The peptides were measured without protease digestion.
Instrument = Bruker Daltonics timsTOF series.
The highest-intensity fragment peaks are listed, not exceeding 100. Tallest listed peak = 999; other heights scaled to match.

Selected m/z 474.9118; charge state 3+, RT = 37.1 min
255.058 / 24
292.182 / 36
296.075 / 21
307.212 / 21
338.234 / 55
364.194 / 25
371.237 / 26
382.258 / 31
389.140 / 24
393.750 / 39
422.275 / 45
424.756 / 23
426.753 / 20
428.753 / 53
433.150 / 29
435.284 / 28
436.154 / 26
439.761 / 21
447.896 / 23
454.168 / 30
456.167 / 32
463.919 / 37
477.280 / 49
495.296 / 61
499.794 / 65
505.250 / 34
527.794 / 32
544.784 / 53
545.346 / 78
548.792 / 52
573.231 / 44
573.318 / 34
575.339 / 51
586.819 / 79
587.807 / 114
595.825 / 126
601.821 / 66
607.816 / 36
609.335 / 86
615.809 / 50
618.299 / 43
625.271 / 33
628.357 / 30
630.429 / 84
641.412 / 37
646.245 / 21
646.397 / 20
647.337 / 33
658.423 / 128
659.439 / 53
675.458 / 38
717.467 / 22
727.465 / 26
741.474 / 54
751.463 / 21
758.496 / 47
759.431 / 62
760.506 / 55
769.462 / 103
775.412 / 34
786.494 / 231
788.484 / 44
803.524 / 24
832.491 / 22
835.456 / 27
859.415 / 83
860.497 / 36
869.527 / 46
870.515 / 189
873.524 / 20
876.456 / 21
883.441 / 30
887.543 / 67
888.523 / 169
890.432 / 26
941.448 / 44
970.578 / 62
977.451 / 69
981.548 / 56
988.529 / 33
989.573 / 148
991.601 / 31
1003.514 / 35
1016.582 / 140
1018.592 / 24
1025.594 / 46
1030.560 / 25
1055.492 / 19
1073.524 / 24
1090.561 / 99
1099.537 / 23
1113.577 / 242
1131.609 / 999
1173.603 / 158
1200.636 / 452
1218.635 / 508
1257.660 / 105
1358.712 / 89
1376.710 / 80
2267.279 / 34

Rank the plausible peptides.
1. KLRFLQTEDSW [high, 99%]

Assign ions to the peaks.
[(389.140, "y3-H2O"), (393.750, "b6++"), (433.150, "int(TEDS)"), (499.794, "b8-H2O++"), (545.346, "b4"), (641.412, "b5-NH3"), (758.496, "a6"), (769.462, "b6-NH3"), (786.494, "b6"), (869.527, "b7-H2O"), (870.515, "b7-NH3"), (887.543, "b7"), (1016.582, "b8"), (1131.609, "b9"), (1200.636, "b10-H2O"), (1218.635, "b10")]

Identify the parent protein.
Ribonuclease P protein subunit p25-like protein (RPP25L, Q8N5L8), residues 86 to 96.

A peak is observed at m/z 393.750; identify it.
The peak at m/z 393.750 belongs to b6++, i.e. the first 6 residues (KLRFLQ), charge 2+.

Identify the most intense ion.
m/z 1131.609 is identified as b9, representing the first 9 residues (KLRFLQTED), charge 1+.